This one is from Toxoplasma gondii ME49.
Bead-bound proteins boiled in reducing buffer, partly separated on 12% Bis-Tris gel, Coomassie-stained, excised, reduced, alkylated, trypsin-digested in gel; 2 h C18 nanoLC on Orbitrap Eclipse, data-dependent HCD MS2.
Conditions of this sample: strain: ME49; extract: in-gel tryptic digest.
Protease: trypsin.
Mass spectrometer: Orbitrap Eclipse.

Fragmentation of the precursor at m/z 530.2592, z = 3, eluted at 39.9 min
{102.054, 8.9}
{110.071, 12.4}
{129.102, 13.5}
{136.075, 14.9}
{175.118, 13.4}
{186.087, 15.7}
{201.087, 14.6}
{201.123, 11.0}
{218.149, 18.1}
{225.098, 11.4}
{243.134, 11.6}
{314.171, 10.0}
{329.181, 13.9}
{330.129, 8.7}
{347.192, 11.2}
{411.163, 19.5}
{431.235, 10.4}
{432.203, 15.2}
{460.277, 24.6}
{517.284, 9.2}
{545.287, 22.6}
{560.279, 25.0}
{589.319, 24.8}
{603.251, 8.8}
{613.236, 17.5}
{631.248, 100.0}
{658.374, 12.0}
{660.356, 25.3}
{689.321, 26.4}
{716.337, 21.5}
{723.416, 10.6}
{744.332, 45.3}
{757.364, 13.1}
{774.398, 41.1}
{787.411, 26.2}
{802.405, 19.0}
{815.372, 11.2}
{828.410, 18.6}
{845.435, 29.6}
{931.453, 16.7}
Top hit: HSGEYGLANAELEAK (99%)
Modified residues: none | Formula: C68H105N19O25 | Bond coverage: 10 of 14 | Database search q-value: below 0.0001 | Protein: SWI2/SNF2 ISWI-like (AT hook) (TGME49_273870, S8F5C2) | Organism: Toxoplasma gondii | Measured neutral mass: 1587.756 Da | Order taken from the database: H1-S2, G3-E4, Y5-G6, A14-K15
Ion assignments:
{102.054, 8.9} immonium E
{110.071, 12.4} immonium H
{129.102, 13.5} y1-H2O
{136.075, 14.9} immonium Y
{175.118, 13.4} ?
{186.087, 15.7} int. AN
{201.087, 14.6} int. AE
{201.123, 11.0} y2-NH3
{218.149, 18.1} y2
{225.098, 11.4} b2
{243.134, 11.6} int. EL
{314.171, 10.0} int. AEL
{329.181, 13.9} y3-H2O
{330.129, 8.7} ?
{347.192, 11.2} y3
{411.163, 19.5} b4
{431.235, 10.4} ?
{432.203, 15.2} ?
{460.277, 24.6} y4
{517.284, 9.2} ?
{545.287, 22.6} ?
{560.279, 25.0} ?
{589.319, 24.8} y5
{603.251, 8.8} a6
{613.236, 17.5} b6-H2O
{631.248, 100.0} b6
{658.374, 12.0} ?
{660.356, 25.3} y6
{689.321, 26.4} ?
{716.337, 21.5} a7
{723.416, 10.6} ?
{744.332, 45.3} b7
{757.364, 13.1} y7-NH3
{774.398, 41.1} y7
{787.411, 26.2} ?
{802.405, 19.0} ?
{815.372, 11.2} b8
{828.410, 18.6} y8-NH3
{845.435, 29.6} y8
{931.453, 16.7} ?
Likely also present: RM(ox)QLLELEEQQR [z=3] - y1 175.12, y3 431.24, b3 432.20, b4 545.29, y4 560.28, b5 658.37, y5 689.32, b6 787.41, y6 802.41, y7 931.45